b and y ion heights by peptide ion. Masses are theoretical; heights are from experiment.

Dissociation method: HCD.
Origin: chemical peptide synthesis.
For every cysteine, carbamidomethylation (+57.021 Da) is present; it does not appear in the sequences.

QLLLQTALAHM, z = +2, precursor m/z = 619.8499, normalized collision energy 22
#1 242.150 | 66 b2
#2 287.117 | 23 y2
#3 355.234 | 52 b3
#4 358.154 | 24 y3
#5 442.737 | 21 y8++
#6 468.318 | 24 b4
#7 471.238 | 30 y4
#8 499.279 | 15 y9++
#9 542.276 | 30 y5
#10 545.324 | 17 b10++
#11 643.323 | 100 y6
#12 771.382 | 99 y7
#13 884.466 | 74 y8
#14 997.550 | 84 y9
#15 1110.634 | 10 y10

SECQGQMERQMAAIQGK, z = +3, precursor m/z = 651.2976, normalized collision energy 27
#1 147.113 | 2 y1
#2 204.134 | 7 y2
#3 217.082 | 29 b2
#4 332.193 | 7 y3
#5 377.113 | 12 b3
#6 445.277 | 4 y4
#7 501.779 | 9 y9++
#8 505.171 | 4 b4
#9 516.314 | 7 y5
#10 553.721 | 1 b9++
#11 566.301 | 11 y10++
#12 587.351 | 13 y6
#13 617.751 | 4 b10++
#14 631.821 | 20 y11++
#15 683.271 | 1 b11++
#16 690.251 | 1 b6
#17 695.850 | 10 y12++
#18 718.392 | 5 y7
#19 718.789 | 2 b12++
#20 724.361 | 79 y13++
#21 754.308 | 2 b13++
#22 788.390 | 48 y14++
#23 821.292 | 2 b7
#24 846.450 | 3 y8
#25 868.405 | 100 y15++
#26 932.927 | 1 y16++

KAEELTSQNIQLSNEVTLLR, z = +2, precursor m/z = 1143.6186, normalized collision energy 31
#1 175.119 | 47 y1
#2 288.203 | 14 y2
#3 329.182 | 17 b3
#4 401.287 | 23 y3
#5 458.225 | 18 b4
#6 502.335 | 32 y4
#7 571.309 | 36 b5
#8 601.403 | 23 y5
#9 672.356 | 22 b6
#10 730.446 | 12 y6
#11 759.388 | 15 b7
#12 844.489 | 19 y7
#13 887.447 | 21 b8
#14 931.521 | 68 y8
#15 1001.490 | 24 b9
#16 1044.605 | 57 y9
#17 1079.571 | 12 y19++
#18 1114.574 | 30 b10
#19 1172.663 | 100 y10
#20 1242.632 | 16 b11
#21 1285.747 | 41 y11
#22 1355.717 | 13 b12
#23 1399.790 | 50 y12
#24 1527.849 | 23 y13
#25 1614.881 | 44 y14
#26 1715.929 | 55 y15
#27 1829.013 | 18 y16

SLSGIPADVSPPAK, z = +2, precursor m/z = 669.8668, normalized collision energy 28
#1 147.113 | 44 y1
#2 201.123 | 31 b2
#3 218.150 | 9 y2
#4 288.155 | 13 b3
#5 315.203 | 82 y3
#6 345.177 | 9 b4
#7 412.255 | 24 y4
#8 441.240 | 12 y9++
#9 458.261 | 6 b5
#10 499.287 | 14 y5
#11 555.314 | 8 b6
#12 626.351 | 19 b7
#13 784.420 | 100 y8
#14 881.473 | 79 y9
#15 1024.531 | 13 b11
#16 1138.610 | 10 y12

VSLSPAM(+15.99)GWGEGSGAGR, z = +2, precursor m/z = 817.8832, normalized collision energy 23
#1 175.119 | 1 y1
#2 187.108 | 4 b2
#3 232.140 | 4 y2
#4 300.192 | 4 b3
#5 303.178 | 1 y3
#6 360.199 | 4 y4
#7 387.224 | 24 b4
#8 447.231 | 1 y5
#9 484.277 | 1 b5
#10 504.252 | 9 y6
#11 540.730 | 1 y11++
#12 555.314 | 3 b6
#13 576.249 | 1 y12++
#14 624.775 | 100 y13++
#15 633.295 | 3 y7
#16 668.291 | 54 y14++
#17 690.317 | 18 y8
#18 702.349 | 5 b7
#19 724.833 | 24 y15++
#20 768.349 | 9 y16++
#21 876.396 | 4 y9
#22 933.417 | 17 y10
#23 945.450 | 6 b9
#24 1002.471 | 1 b10
#25 1080.453 | 5 y11
#26 1131.514 | 3 b11
#27 1151.490 | 4 y12
#28 1248.543 | 44 y13
#29 1275.567 | 1 b13
#30 1335.575 | 9 y14
#31 1403.626 | 1 b15
#32 1448.659 | 1 y15

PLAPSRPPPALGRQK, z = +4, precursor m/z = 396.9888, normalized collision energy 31
#1 147.113 | 27 y1
#2 211.144 | 39 b2
#3 244.651 | 4 y4++
#4 282.181 | 18 b3
#5 301.193 | 15 y5++
#6 311.687 | 14 b6++
#7 360.214 | 99 b7++
#8 408.740 | 22 b8++
#9 433.764 | 10 y8++
#10 435.258 | 100 y12+++
#11 458.937 | 26 y13+++
#12 482.290 | 7 y9++
#13 488.294 | 77 y4
#14 492.785 | 15 b10++
#15 601.378 | 38 y5
#16 603.857 | 27 y11++
#17 652.383 | 99 y12++
#18 672.415 | 27 y6
#19 687.902 | 24 y13++
#20 769.468 | 17 y7
#21 963.573 | 8 y9

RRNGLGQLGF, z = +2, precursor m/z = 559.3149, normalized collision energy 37
#1 166.086 | 100 y1
#2 223.108 | 25 y2
#3 299.183 | 7 b5++
#4 327.693 | 9 b6++
#5 391.723 | 26 b7++
#6 448.265 | 6 b8++
#7 476.775 | 15 b9++
#8 654.379 | 5 b6
#9 782.438 | 3 b7

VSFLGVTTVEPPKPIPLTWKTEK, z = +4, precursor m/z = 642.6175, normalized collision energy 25
#1 147.113 | 2 y1
#2 187.108 | 25 b2
#3 334.176 | 23 b3
#4 377.203 | 1 y3
#5 396.716 | 1 y6++
#6 447.260 | 13 b4
#7 501.785 | 17 y8++
#8 504.282 | 8 b5
#9 505.298 | 2 y4
#10 512.305 | 8 y13+++
#11 555.319 | 1 y14+++
#12 588.342 | 3 y15+++
#13 603.350 | 3 b6
#14 606.853 | 3 y10++
#15 622.024 | 10 y16+++
#16 655.707 | 42 y17+++
#17 688.729 | 11 y18+++
#18 691.377 | 2 y5
#19 704.398 | 1 b7
#20 707.737 | 100 y19+++
#21 719.427 | 3 y12++
#22 745.431 | 38 y20+++
#23 767.953 | 46 y13++
#24 783.451 | 2 b15++
#25 792.425 | 5 y6
#26 794.454 | 28 y21+++
#27 823.465 | 23 y22+++
#28 832.475 | 24 y14++
#29 882.009 | 13 y15++
#30 905.509 | 3 y7
#31 932.533 | 17 y16++
#32 983.056 | 33 y17++
#33 1002.562 | 12 y8
#34 1032.591 | 3 y18++
#35 1061.101 | 28 y19++
#36 1117.643 | 5 y20++
#37 1212.699 | 3 y10
#38 1534.899 | 1 y13